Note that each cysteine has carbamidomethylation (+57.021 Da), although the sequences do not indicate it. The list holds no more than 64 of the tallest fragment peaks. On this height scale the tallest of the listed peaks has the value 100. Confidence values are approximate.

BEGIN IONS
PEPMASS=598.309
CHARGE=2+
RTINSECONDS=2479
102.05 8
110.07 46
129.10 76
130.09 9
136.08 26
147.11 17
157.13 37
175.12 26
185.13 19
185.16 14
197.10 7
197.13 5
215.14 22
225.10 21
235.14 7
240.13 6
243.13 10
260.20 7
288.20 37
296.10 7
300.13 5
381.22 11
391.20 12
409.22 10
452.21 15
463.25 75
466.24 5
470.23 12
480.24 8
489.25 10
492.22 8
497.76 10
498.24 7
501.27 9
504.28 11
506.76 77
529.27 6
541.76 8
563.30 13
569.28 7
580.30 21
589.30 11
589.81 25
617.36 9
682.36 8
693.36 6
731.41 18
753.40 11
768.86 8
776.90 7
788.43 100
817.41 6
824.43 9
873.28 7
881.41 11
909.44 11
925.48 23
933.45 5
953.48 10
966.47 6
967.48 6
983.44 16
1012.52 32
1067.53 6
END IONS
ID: EIEAALQEHR, probability 0.95
Bond coverage: 6 of 9 | Order not fixed by the main ion series: E1-I2, Q7-H9
Marked peaks: 175.12 is y1 | 569.28 is y4 | 682.36 is y5 | 753.40 is y6 | 824.43 is y7 | 953.48 is y8 | 243.13 is b2 | 102.05 is a1 | 215.14 is a2 | 589.30 is parent-H2O(2+) | 110.07 is immonium H

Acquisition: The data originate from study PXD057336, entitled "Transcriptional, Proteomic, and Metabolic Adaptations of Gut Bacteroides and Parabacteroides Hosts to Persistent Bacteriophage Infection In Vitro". Proteolysis was carried out with trypsin. The fragmentation method was HCD, and the measurements were made on Orbitrap Exploris 480.